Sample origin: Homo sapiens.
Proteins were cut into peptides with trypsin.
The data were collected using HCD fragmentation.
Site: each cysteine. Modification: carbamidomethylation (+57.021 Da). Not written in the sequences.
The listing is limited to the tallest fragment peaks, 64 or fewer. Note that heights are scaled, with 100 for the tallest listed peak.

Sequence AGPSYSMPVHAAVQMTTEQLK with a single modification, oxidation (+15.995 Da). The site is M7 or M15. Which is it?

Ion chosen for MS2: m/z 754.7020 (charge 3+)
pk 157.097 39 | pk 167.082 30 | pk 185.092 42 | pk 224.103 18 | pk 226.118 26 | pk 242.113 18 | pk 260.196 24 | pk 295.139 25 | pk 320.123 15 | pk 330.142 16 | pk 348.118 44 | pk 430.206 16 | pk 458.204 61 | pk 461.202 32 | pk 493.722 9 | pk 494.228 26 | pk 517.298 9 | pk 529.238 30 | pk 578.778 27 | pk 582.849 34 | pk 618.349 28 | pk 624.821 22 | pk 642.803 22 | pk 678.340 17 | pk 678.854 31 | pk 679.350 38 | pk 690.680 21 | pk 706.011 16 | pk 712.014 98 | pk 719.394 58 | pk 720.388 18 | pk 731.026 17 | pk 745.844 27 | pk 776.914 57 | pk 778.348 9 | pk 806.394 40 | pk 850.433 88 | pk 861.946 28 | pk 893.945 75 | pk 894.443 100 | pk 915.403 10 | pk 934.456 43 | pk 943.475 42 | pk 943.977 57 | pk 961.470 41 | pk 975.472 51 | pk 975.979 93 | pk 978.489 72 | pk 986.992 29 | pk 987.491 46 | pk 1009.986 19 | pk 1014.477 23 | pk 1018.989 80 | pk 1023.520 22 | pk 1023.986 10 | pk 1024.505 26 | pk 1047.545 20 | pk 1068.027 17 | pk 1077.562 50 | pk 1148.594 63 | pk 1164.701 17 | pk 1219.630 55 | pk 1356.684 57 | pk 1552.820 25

Position of the modification: M7. Written out: AGPSYSM(ox)PVHAAVQMTTEQLK. What is seen for y8 at 978.489, y10 at 1148.594 and y12 at 1356.684 fits M7 and does not fit M15.

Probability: 0.99
Labelled peaks:
260.196,y2
517.298,y4
618.349,y5
719.394,y6
850.433,y7
978.489,y8
1077.562,y9
1148.594,y10
1219.630,y11
1356.684,y12
678.854,y12^2+
1552.820,y14
776.914,y14^2+
893.945,y16^2+
975.472,y17^2+
1018.989,y18^2+
712.014,y19^3+
731.026,y20^3+
226.118,b3
642.803,b13^2+
961.470,y8-NH3
861.946,y16-CH4SO^2+
943.475,y17-CH4SO^2+
986.992,y18-CH4SO^2+
1009.986,y18-H2O^2+
295.139,b4-H2O
458.204,b5-H2O
157.097,int. PS-CO
167.082,int. PS-H2O
185.092,int. PS
224.103,int. GPS-H2O
242.113,int. GPS
679.350,y12^2+ iso1
894.443,y16^2+ iso1
943.977,y17-CH4SO^2+ iso1
975.979,y17^2+ iso1
987.491,y18-CH4SO^2+ iso1